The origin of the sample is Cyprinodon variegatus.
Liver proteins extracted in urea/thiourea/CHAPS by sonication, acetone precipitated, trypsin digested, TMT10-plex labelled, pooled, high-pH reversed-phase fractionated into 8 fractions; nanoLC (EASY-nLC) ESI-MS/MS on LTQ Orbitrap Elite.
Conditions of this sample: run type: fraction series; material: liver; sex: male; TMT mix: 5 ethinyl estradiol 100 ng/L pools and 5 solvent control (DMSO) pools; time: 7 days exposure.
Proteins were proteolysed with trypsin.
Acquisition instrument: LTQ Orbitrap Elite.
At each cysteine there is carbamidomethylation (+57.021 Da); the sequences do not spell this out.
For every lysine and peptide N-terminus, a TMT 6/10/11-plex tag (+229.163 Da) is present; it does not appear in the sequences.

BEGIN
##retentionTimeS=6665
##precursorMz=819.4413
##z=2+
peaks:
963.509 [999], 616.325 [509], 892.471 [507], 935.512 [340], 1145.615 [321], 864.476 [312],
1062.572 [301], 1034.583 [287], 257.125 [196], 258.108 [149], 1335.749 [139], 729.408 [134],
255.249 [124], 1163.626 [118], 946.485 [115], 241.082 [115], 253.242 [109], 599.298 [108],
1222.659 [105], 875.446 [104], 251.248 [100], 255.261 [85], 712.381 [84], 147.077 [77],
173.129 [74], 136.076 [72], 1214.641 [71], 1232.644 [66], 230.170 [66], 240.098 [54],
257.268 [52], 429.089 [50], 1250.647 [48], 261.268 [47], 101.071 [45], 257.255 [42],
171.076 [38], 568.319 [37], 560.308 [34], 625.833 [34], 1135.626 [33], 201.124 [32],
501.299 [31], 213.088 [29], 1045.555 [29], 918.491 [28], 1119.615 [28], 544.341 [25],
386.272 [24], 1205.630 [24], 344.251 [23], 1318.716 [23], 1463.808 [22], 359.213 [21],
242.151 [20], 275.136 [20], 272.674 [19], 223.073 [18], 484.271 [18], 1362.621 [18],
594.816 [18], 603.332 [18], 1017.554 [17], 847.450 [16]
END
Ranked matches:
- RDDLYAVTSLQQ | 0.99
Modified residues: only the fixed ones; Monoisotopic mass: 1636.8623 Da; Precursor error: +3.5 ppm; Matched intensity: 79%; Backbone bonds with an ion: 11 of 11; Residues whose order the peaks leave open: none
Fragment matches:
  147.077 y1
  275.136 y2
  386.272 b1
  501.299 b2
  616.325 b3
  729.408 b4
  892.471 b5
  963.509 b6
  1062.572 b7
  1163.626 b8
  1250.647 b9
  625.833 b9^2
  257.125 y2-H2O
  258.108 y2-NH3
  484.271 b2-NH3
  599.298 b3-NH3
  712.381 b4-NH3
  875.446 b5-NH3
  946.485 b6-NH3
  1045.555 b7-NH3
  1145.615 b8-H2O
  1232.644 b9-H2O
  864.476 a5
  935.512 a6
  1034.583 a7
  1135.626 a8
  1222.659 a9
  173.129 int. VT-CO
  201.124 int. VT
  242.151 int. LQ
  101.071 imm(Q)
  136.076 imm(Y)
  230.170 whole tag